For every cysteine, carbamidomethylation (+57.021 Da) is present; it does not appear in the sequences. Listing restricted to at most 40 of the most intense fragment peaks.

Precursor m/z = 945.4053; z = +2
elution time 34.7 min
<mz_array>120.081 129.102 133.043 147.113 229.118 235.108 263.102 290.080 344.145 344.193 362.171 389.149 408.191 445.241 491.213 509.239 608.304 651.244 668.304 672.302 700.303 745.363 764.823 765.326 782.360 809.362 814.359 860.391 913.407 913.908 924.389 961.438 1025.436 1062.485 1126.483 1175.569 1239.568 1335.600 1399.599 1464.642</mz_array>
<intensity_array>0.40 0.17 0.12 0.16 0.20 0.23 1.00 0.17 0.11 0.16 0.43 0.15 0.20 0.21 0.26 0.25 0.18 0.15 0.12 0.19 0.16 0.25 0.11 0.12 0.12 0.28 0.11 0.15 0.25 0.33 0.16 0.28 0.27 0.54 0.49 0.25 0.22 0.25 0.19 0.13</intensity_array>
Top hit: FDVECLTTDHYTGGM(ox)K, probability 99%
PTMs: oxidation on M15
Chemical formula: C80H120N20O29S2
Mass error: -0.6 ppm
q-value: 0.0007
Source protein: Ceruloplasmin (Cp, Q61147)
Residues: 690-705
Precursor neutral mass: 1888.796 Da
Cleavage: one end was not made by the enzyme
Annotation: 147.113 (y1 +K), 408.191 (y4 +GGM(ox)), 509.239 (y5 +T), 672.302 (y6 +Y), 809.362 (y7 +H), 924.389 (y8 +D), 1025.436 (y9 +T), 1126.483 (y10 +T), 1239.568 (y11 +L), 1399.599 (y12 +C), 700.303 (y12(2+)), 764.823 (y13(2+) +E), 814.359 (y14(2+) +V), 263.102 (b2 +FD), 362.171 (b3 +V), 491.213 (b4 +E), 651.244 (b5 +C), 129.102 (y1-18), 344.193 (y4-64), 445.241 (y5-64), 608.304 (y6-64), 745.363 (y7-64), 860.391 (y8-64), 961.438 (y9-64), 1062.485 (y10-64), 1175.569 (y11-64), 1335.600 (y12-64), 668.304 (y12-64(2+)), 1464.642 (y13-64), 782.360 (y14-64(2+)), 235.108 (a2), 913.407 (parent-64(2+)), 229.118 (int VE), 290.080 (int EC), 344.145 (int DVE), 389.149 (int VEC), 120.081 (imm. F), 133.043 (imm. C(cam)), 765.326 (y13(2+) M+1), 913.908 (parent-64(2+) M+1)

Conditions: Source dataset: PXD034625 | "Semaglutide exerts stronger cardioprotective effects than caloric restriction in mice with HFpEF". Organism(s): Mus musculus. Sample details: material: blood plasma. The proteins were cleaved with trypsin. Fragmentation technique: HCD.